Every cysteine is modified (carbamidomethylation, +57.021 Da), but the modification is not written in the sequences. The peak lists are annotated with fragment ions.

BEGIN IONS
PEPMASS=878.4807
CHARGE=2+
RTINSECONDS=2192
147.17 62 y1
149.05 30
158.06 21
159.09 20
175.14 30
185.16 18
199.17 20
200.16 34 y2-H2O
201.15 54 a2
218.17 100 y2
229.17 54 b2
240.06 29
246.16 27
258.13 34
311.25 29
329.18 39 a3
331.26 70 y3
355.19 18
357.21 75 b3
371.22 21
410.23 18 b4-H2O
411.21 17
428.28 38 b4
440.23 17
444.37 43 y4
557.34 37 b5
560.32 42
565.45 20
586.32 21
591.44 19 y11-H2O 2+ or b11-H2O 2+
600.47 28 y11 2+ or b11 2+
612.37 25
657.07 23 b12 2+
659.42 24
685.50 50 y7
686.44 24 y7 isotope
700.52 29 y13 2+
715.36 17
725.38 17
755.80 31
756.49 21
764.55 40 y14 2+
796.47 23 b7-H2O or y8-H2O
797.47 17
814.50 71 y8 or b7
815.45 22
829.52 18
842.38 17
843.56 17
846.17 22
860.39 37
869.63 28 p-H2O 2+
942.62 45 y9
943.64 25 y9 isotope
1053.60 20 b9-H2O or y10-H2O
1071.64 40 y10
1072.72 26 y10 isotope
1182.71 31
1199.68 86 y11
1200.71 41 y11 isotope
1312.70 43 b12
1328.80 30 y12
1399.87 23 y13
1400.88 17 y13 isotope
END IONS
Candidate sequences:
1) VEQAEQEKEGAILLAK (very strong)
PTMs: none
Molecular formula: C76H130N20O27
Calculated monoisotopic mass: 1754.9414 Da
Mass error: +3.1 ppm
Matched intensity: 65%
Cleavages seen: 11 of 15
Protein: Prohibitin (Tb10.70.2920, Q4FKP3)
Neutral mass: 1754.947 Da
Stretches of unproven order: V1-E2, K8-E9, G10-I12

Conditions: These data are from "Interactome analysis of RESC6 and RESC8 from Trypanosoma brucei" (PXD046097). Sample from Trypanosoma brucei. Conditions of this sample: strain: procyclic form 29-13; material: mitochondrial extract; extract: streptavidin pulldown of biotinylated proteins; genotype: parental (no TurboID). The protease used was trypsin. Spectra were acquired by HCD fragmentation; the instrument was Orbitrap Fusion Lumos. The fragment scans are low resolution (about ±0.5 m/z).